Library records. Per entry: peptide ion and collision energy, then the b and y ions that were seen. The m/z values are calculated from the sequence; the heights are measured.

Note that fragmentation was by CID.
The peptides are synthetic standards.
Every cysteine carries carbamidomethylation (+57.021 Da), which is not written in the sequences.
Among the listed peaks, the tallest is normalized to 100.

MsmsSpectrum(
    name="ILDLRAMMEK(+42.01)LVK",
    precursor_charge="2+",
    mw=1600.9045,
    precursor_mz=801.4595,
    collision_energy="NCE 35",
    mz_array=np.array([246.181, 342.202, 359.265, 529.371, 574.320, 611.388, 622.331, 630.862, 658.413, 678.873, 682.425, 688.375, 728.407, 744.917, 789.454, 813.465, 920.494, 944.506, 991.531, 1073.548, 1243.654, 1356.738, 1455.806]),
    intensity_array=np.array([3, 2, 2, 10, 1, 4, 14, 100, 3, 3, 2, 6, 2, 3, 4, 5, 2, 5, 6, 14, 12, 17, 16]),
    ann=["y2", "b3", "y3", "y4", "y9++", "b5", "b10++", "y10++", "y5", "b11++", "b6", "y11++", "b12++", "y12++", "y6", "b7", "y7", "b8", "y8", "b9", "b10", "b11", "b12"]
)

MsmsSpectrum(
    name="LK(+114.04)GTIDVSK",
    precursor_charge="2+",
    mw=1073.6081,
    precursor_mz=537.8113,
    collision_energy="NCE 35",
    mz_array=np.array([234.145, 333.213, 356.229, 371.708, 413.251, 448.240, 481.269, 514.298, 561.324, 627.382, 662.372, 719.393, 742.409, 841.478, 928.510, 961.531]),
    intensity_array=np.array([7, 17, 17, 5, 2, 8, 33, 3, 4, 3, 5, 100, 14, 10, 4, 2]),
    ann=["y2", "y3", "b2", "b6++", "b3", "y4", "y8++", "b4", "y5", "b5", "y6", "y7", "b6", "b7", "b8", "y8"]
)

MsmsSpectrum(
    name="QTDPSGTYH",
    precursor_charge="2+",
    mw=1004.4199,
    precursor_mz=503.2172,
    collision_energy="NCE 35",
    mz_array=np.array([230.114, 319.140, 331.151, 345.140, 388.664, 420.188, 477.209, 564.241, 661.294, 776.321]),
    intensity_array=np.array([10, 20, 100, 7, 13, 13, 47, 13, 40, 20]),
    ann=["b2", "y2", "y6++", "b3", "y7++", "y3", "y4", "y5", "y6", "y7"]
)

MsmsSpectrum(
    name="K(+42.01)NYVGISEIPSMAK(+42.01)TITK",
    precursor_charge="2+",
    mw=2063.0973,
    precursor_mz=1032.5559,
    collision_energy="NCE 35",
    mz_array=np.array([448.219, 462.292, 523.779, 547.287, 566.326, 604.309, 630.847, 632.398, 674.363, 703.435, 716.861, 717.393, 730.905, 759.416, 801.913, 804.425, 808.950, 834.475, 852.437, 890.482, 908.979, 921.507, 933.468, 947.503, 959.503, 1018.560, 1046.552, 1131.644, 1143.604, 1230.636, 1260.687, 1347.719, 1361.677, 1432.714, 1460.803, 1517.824, 1602.820, 1616.893, 1779.956, 1816.951, 1917.999]),
    intensity_array=np.array([10, 3, 1, 6, 1, 2, 2, 4, 2, 6, 1, 10, 2, 2, 2, 3, 3, 2, 2, 5, 2, 3, 8, 3, 5, 100, 10, 22, 1, 2, 11, 47, 2, 2, 6, 31, 3, 8, 3, 2, 1]),
    ann=["b3", "y4", "b9++", "b4", "y10++", "b5", "y11++", "y5", "y12++", "y6", "b13++", "b6", "y13++", "y14++", "b14++", "b7", "y15++", "y7", "b15++", "y16++", "b16++", "y8", "b8", "y17++", "b17++", "y9", "b9", "y10", "b10", "b11", "y11", "y12", "b12", "b13", "y13", "y14", "b14", "y15", "y16", "b16", "b17"]
)

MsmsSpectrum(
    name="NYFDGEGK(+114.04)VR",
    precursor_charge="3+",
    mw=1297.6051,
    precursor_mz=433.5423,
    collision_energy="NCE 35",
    mz_array=np.array([175.119, 258.666, 274.187, 278.114, 287.177, 351.698, 380.209, 425.182, 437.723, 511.257, 513.220, 516.325, 540.209, 573.347, 592.788, 759.411]),
    intensity_array=np.array([4, 3, 10, 17, 10, 2, 11, 16, 3, 100, 2, 2, 3, 7, 14, 1]),
    ann=["y1", "y3++", "y2", "b2", "y4++", "y5++", "y6++", "b3", "y7++", "y8++", "b8++", "y3", "b4", "y4", "y9++", "y6"]
)

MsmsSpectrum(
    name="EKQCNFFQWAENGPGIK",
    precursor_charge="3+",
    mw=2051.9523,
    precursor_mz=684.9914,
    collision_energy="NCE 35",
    mz_array=np.array([258.145, 260.197, 317.218, 357.693, 386.203, 393.211, 404.176, 414.271, 471.293, 477.711, 486.251, 541.740, 546.234, 550.280, 585.336, 623.814, 634.779, 660.277, 670.298, 697.349, 714.378, 734.819, 754.370, 785.415, 791.841, 807.345, 820.352, 834.385, 868.878, 897.389, 898.415, 953.931, 954.414, 962.462, 971.495, 1082.472, 1099.553, 1246.621, 1268.552, 1339.589]),
    intensity_array=np.array([5, 2, 1, 1, 5, 4, 2, 18, 27, 15, 39, 33, 4, 22, 43, 21, 50, 7, 66, 17, 100, 24, 9, 100, 14, 13, 19, 7, 2, 3, 14, 23, 73, 3, 73, 24, 14, 2, 1, 1]),
    ann=["b2", "y2", "y3", "y7++", "b3", "y8++", "b6++", "y4", "y5", "b7++", "y9++", "b8++", "b4", "y10++", "y6", "y11++", "b9++", "b5", "b10++", "y12++", "y7", "b11++", "y13++", "y8", "b12++", "b6", "b13++", "y14++", "b14++", "b15++", "y15++", "b16++", "b7", "y16++", "y9", "b8", "y10", "y11", "b9", "b10"]
)

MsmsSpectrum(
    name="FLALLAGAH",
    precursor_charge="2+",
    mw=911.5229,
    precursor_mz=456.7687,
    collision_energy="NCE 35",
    mz_array=np.array([156.077, 227.114, 261.160, 284.135, 326.692, 332.197, 355.172, 383.235, 445.281, 468.257, 558.365, 581.341, 629.402, 652.378, 765.462]),
    intensity_array=np.array([3, 3, 50, 24, 5, 21, 48, 4, 27, 32, 34, 18, 20, 100, 4]),
    ann=["y1", "y2", "b2", "y3", "y7++", "b3", "y4", "y8++", "b4", "y5", "b5", "y6", "b6", "y7", "y8"]
)

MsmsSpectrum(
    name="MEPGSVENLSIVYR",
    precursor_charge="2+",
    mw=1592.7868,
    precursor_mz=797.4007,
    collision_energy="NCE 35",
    mz_array=np.array([437.251, 601.265, 637.367, 667.359, 864.494, 957.435, 993.536, 1092.605, 1333.711]),
    intensity_array=np.array([2, 1, 3, 100, 1, 1, 4, 1, 3]),
    ann=["y3", "b6", "y5", "y12++", "y7", "b9", "y8", "y9", "y12"]
)